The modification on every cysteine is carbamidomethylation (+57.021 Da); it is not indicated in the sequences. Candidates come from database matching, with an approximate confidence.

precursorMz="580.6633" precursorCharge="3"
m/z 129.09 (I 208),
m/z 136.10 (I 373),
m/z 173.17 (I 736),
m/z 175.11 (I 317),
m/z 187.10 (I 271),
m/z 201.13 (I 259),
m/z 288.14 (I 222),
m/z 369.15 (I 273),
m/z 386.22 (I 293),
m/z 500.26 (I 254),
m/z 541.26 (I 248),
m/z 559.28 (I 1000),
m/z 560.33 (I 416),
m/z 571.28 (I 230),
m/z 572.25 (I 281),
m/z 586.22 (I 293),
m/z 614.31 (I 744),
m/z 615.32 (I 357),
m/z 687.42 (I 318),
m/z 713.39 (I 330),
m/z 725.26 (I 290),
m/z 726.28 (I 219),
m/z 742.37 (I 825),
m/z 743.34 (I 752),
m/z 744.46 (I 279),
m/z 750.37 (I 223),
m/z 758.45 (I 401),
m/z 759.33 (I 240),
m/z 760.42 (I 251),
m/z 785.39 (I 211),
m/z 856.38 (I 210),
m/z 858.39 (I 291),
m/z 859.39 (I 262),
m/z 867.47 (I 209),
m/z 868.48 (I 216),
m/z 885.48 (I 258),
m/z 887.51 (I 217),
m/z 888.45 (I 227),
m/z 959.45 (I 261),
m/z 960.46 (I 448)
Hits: {"KAISTLVATIQNNPNR": 0.99}
Modifications: none | Molecular formula: C74H130N24O24 | Calculated mass: 1738.9690 Da | Error: -0.5 ppm | Bonds covered: 8 of 15 | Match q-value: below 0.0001 | Protein's organism: Trichodesmium erythraeum | Observed mass: 1738.968 Da
Annotated peaks: 175.11 y1, 201.13 b4(2+), 369.15 y3-17, 386.22 y3, 500.26 y4, 614.31 y5, 615.32 y5 13C, 713.39 b7, 725.26 y6-17, 742.37 y6, 868.48 b9-17, 885.48 b9

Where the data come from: Organism(s): Trichodesmium erythraeum IMS101. Sample conditions: strain: IMS101. The enzyme used for digestion was trypsin. Instrument = Orbitrap Fusion. Expect fragment mass errors of up to 0.5 m/z.